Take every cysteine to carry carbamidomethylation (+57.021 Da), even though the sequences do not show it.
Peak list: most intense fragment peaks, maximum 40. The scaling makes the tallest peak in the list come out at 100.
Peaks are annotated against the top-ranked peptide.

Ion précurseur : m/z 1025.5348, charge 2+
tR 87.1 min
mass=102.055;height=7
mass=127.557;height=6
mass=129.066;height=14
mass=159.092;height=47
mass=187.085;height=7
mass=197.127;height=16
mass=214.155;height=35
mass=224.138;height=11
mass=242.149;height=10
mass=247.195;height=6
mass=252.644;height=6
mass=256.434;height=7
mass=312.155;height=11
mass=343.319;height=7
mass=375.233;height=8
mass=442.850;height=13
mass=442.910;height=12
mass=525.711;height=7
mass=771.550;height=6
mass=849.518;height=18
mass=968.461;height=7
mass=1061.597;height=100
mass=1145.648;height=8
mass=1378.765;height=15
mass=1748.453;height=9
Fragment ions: y9 1061.60; imm. W 159.09; a2 214.16; y7 849.52; y12 1378.77; PDV internal 312.16; b2-H2O 224.14; b2 242.15; y3 375.23; imm. E 102.06
Plausible peptides:
1. QIWEDGFIPDVIYVSLR (90%)
Mass error: -1.0 ppm
Intensity explained: 67%
Bond coverage: 5 of 16
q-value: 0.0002
Measured neutral mass: 2049.055 Da
Residues the ladder does not order: Q1-I2, W3-D5, G6-I8, P9-D10, V11-V14, S15-R17

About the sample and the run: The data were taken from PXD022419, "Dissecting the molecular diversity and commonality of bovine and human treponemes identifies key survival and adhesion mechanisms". Sample conditions: material: cell pellet. Protease used: trypsin. Instrument: Q Exactive.